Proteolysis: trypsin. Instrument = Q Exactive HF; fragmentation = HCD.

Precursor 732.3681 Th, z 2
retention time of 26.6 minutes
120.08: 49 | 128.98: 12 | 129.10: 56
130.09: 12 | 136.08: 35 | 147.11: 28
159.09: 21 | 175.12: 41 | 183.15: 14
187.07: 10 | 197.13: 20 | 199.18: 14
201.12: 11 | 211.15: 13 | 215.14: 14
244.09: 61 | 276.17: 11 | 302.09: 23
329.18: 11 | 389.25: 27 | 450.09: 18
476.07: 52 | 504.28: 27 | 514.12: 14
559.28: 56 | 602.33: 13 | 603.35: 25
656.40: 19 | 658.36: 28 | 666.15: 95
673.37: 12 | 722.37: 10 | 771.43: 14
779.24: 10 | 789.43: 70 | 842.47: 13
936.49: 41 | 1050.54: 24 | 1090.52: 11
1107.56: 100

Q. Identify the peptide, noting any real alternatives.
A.
  GGEIGNFWVDLTR (confidence 0.99)

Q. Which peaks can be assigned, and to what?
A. 120.08 is immonium F, 159.09 is immonium W, 175.12 is y1, 187.07 is GE internal, 197.13 is LT-H2O internal, 215.14 is LT internal, 244.09 is b3, 276.17 is y2, 389.25 is y3, 504.28 is y4, 603.35 is y5, 789.43 is y6, 936.49 is y7, 1050.54 is y8, 1090.52 is y9-NH3, 1107.56 is y9

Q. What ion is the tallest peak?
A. The annotation at m/z 1107.56 is y9, which stands for the last 9 residues (GNFWVDLTR), charge 1+.

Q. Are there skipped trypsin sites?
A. No, none.

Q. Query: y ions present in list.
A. y1, y2, y3, y4, y5, y6, y7, y8 and y9.

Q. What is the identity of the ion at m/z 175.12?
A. That peak, m/z 175.12, is y1: the last residue (R), charge 1+.